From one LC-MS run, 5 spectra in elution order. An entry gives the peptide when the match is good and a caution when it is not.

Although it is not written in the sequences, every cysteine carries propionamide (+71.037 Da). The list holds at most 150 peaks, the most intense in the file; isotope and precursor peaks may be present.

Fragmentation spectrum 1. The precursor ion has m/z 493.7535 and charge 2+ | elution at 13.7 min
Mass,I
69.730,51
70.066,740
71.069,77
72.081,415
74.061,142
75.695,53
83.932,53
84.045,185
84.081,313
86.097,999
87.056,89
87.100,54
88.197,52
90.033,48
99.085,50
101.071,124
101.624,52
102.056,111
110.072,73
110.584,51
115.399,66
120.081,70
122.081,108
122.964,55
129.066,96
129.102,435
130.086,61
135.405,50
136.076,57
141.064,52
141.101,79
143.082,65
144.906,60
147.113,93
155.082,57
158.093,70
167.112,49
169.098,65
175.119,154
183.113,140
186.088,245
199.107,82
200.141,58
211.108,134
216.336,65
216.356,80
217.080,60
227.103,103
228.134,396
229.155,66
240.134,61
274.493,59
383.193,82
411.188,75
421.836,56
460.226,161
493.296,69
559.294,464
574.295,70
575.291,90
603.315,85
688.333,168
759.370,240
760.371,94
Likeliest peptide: LNAEVNNGR - probable, 85%
Source protein: Chlorophyll a-b binding protein, chloroplastic (PANT1444_LOCUS19388, A0A7S0NE68); Residues whose order the peaks leave open: L1-N2, N6-G8
Ion assignments: 175.119 y1 | 460.226 y4 | 559.294 y5 | 688.333 y6 | 759.370 y7 | 228.134 b2 | 158.093 y1-NH3 | 211.108 b2-NH3 | 411.188 b4-NH3 | 200.141 a2 | 72.081 Imm-V | 84.045 Imm-E-H2O | 86.097 Imm-L/I | 87.056 Imm-N | 102.056 Imm-E | 87.100 Imm-L/I iso1 | 760.371 y7 iso1

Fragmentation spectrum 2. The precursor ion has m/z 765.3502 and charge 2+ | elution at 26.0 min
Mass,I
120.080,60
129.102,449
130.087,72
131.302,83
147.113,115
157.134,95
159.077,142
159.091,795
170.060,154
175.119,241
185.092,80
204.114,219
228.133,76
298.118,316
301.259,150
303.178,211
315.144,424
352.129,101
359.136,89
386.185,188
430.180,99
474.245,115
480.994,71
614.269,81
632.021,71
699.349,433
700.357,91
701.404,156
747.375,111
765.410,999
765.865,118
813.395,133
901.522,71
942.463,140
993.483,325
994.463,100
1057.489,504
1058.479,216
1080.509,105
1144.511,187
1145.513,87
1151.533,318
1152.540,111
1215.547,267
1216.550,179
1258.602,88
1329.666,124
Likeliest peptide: WQASPM[+15.9949]NPQNGGAR - confident, 99%
Source protein: YABBY protein C-terminal domain-containing protein (PANT1444_LOCUS5480, A0A7S0HC33); Residues whose order the peaks leave open: W1-Q2, P5-M6, P8-Q9, N10-G11, G12-A13
Ion assignments: 175.119 y1 | 303.178 y3 | 474.245 y5 | 699.349 y7 | 813.395 y8 | 1057.489 y10 | 1144.511 y11 | 1215.547 y12 | 315.144 b2 | 386.185 b3 | 993.483 y10-CH4SO | 298.118 b2-NH3 | 159.077 int. AS | 185.092 int. SP | 359.136 int. PM[+15.9949]N | 159.091 Imm-W | 700.357 y7 iso1 | 1145.513 y11 iso1 | 1216.550 y12 iso1

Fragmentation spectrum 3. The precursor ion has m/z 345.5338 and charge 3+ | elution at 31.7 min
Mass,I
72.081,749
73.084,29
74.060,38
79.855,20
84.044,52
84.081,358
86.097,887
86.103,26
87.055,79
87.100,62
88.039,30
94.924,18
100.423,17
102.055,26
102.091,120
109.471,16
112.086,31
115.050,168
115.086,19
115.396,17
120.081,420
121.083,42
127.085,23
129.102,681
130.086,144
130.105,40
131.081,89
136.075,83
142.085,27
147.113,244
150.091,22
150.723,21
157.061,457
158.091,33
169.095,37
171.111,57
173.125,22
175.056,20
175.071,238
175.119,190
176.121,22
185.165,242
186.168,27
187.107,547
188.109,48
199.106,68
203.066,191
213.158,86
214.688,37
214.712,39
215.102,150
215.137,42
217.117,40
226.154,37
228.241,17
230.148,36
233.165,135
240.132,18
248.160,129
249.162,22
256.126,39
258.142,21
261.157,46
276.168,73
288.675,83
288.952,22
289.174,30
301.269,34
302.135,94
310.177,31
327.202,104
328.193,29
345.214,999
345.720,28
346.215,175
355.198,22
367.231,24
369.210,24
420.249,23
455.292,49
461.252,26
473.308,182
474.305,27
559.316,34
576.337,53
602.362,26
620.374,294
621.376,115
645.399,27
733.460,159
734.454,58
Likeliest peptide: unassigned

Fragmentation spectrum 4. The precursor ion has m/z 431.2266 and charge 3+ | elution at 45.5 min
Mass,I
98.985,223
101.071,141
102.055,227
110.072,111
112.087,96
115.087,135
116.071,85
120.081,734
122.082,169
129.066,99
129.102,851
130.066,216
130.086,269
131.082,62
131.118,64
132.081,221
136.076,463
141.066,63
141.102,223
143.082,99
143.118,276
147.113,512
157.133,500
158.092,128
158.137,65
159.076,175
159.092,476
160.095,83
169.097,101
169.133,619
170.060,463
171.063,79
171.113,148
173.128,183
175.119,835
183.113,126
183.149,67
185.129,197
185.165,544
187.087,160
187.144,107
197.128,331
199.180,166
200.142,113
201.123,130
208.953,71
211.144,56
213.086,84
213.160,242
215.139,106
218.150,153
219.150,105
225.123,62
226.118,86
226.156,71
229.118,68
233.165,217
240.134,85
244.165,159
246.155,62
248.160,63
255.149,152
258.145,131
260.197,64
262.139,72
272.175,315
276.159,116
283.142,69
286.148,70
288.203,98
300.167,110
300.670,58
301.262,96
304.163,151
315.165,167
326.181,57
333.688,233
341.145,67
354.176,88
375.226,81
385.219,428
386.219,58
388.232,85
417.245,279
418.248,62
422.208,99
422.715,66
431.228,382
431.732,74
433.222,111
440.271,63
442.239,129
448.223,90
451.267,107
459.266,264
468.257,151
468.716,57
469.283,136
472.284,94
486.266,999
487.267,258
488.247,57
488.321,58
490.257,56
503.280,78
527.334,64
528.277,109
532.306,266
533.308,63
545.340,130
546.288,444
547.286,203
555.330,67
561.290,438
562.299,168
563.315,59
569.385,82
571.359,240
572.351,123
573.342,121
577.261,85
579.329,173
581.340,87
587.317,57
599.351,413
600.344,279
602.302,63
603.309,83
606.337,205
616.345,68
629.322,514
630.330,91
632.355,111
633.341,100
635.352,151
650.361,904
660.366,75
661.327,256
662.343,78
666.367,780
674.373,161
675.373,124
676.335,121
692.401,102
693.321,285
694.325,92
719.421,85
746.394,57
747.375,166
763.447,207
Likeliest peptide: RLDTIM[+15.9949]EIER - confident, 98%
Source protein: Cilia- and flagella-associated protein 45 (PANT1444_LOCUS8572, A0A7S0EH74); Residues whose order the peaks leave open: R1-D3
Ion assignments: 175.119 y1 | 304.163 y2 | 417.245 y3 | 546.288 y4 | 693.321 y5 | 385.219 b3 | 486.266 b4 | 599.351 b5 | 158.092 y1-NH3 | 286.148 y2-H2O | 528.277 y4-H2O | 629.322 y5-CH4SO | 468.257 b4-H2O | 581.340 b5-H2O | 571.359 a5 | 431.228 parent^3 | 102.055 Imm-E | 112.087 Imm-R-NH3 | 418.248 y3 iso1 | 487.267 b4 iso1 | 547.286 y4 iso1 | 630.330 y5-CH4SO iso1 | 694.325 y5 iso1

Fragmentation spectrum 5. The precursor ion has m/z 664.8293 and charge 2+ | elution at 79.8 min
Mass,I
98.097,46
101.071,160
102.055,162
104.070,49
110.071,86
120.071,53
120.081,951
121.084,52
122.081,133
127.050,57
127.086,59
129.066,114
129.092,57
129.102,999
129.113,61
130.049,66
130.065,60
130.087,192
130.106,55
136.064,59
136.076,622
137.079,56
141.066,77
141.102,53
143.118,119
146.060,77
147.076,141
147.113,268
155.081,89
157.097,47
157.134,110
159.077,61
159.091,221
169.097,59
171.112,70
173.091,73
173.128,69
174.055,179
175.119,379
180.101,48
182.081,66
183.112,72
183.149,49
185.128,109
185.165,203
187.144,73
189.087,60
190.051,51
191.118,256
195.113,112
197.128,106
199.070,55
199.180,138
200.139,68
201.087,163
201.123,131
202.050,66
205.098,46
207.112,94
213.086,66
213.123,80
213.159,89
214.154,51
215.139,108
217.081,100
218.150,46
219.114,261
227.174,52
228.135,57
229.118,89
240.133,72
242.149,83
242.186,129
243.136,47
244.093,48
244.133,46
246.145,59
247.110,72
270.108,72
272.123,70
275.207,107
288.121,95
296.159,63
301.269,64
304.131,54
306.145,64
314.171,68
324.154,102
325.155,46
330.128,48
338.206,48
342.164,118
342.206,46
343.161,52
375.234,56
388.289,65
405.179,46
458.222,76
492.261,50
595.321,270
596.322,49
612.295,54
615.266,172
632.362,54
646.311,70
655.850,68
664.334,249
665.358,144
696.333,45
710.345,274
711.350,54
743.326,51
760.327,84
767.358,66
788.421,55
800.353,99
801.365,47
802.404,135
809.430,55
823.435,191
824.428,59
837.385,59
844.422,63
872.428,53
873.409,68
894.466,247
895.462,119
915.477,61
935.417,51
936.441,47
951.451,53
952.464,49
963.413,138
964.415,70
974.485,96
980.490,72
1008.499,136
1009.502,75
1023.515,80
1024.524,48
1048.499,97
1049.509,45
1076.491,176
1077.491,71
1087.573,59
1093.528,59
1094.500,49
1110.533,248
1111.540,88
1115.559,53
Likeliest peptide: FASEALDGYSLR - confident, 98%
Source protein: ABC transmembrane type-1 domain-containing protein (PANT1444_LOCUS14781, A0A7S0F247); Residues whose order the peaks leave open: F1-A2, G8-Y9, S10-L11
Ion assignments: 175.119 y1 | 375.234 y3 | 595.321 y5 | 710.345 y6 | 823.435 y7 | 894.466 y8 | 1023.515 y9 | 1110.533 y10 | 219.114 b2 | 306.145 b3 | 1093.528 y10-NH3 | 191.118 a2 | 270.108 int. ASE-H2O | 288.121 int. ASE | 296.159 int. EAL-H2O | 314.171 int. EAL | 102.055 Imm-E | 120.081 Imm-F | 129.113 Imm-R | 136.076 Imm-Y | 121.084 Imm-F iso1 | 137.079 Imm-Y iso1 | 596.322 y5 iso1 | 711.350 y6 iso1 | 895.462 y8 iso1 | 1024.524 y9 iso1 | 1111.540 y10 iso1

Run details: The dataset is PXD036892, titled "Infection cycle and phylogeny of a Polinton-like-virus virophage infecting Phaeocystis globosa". Enzymatic digestion was performed using trypsin. Ion dissociation was performed by HCD.